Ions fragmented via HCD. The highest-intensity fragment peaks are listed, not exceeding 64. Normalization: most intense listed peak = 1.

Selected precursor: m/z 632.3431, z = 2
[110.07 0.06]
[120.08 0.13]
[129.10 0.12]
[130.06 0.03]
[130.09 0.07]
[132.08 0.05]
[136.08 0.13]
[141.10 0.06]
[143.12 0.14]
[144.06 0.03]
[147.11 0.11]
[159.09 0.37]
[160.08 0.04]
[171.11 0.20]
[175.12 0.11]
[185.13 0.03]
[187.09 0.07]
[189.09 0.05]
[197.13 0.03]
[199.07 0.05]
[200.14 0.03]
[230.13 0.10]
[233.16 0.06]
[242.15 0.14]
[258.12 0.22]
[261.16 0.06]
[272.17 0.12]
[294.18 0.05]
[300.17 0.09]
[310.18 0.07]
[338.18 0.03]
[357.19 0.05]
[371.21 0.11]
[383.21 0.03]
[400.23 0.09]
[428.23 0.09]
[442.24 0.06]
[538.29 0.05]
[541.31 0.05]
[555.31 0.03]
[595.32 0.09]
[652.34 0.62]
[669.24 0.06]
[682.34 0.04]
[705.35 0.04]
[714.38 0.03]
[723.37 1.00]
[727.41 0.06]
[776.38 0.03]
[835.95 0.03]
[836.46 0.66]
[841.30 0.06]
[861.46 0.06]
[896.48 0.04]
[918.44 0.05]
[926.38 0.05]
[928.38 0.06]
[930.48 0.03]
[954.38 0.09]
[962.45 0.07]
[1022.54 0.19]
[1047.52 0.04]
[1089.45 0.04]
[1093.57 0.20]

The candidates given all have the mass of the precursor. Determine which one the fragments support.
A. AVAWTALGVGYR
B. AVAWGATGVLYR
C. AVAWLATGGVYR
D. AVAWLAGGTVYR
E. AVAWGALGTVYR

D fits best.

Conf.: firm
Labelled peaks: 723.37 y7 | 836.46 y8 | 652.34 y6 | 159.09 immonium W | 258.12 int. AW | 1093.57 y10 | 171.11 b2 | 1022.54 y9 | 242.15 b3 | 143.12 a2 | 136.08 immonium Y | 272.17 int. WL-CO | 175.12 y1 | 371.21 int. AWL | 230.13 int. AW-CO | 300.17 int. WL | 595.32 y5 | 428.23 b4 | 400.23 a4 | 442.24 int. AWLA | 357.19 int. VAW | 541.31 b5 | 538.29 y4 | 185.13 int. LA | 338.18 y2